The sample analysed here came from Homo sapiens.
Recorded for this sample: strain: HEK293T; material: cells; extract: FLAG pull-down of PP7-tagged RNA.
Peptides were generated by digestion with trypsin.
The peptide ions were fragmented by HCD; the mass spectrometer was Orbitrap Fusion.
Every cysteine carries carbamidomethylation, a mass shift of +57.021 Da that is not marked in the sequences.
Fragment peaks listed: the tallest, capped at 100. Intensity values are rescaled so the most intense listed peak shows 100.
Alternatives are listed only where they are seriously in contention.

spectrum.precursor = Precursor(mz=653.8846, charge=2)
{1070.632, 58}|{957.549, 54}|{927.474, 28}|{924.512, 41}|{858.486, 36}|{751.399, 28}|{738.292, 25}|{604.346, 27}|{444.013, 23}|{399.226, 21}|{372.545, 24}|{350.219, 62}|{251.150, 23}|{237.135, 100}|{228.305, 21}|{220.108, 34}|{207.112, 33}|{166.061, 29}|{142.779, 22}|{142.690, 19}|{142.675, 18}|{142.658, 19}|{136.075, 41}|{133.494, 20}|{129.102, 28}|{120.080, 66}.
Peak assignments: 120.080 imm(F) | 237.135 b(2) | 251.150 HL internal | 350.219 b(3) | 399.226 GIDI internal | 604.346 y(11)(2+) | 858.486 y(8) | 957.549 y(9) | 1070.632 y(10)
Likeliest peptide: VHLVGIDIFTGK[Label:13C(6)15N(2)] (prob. 0.90)
Calculated monoisotopic mass: 1305.7536 Da
Precursor error: +0.8 ppm
Bonds covered: 4 of 11
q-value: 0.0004
Measured neutral mass: 1305.755 Da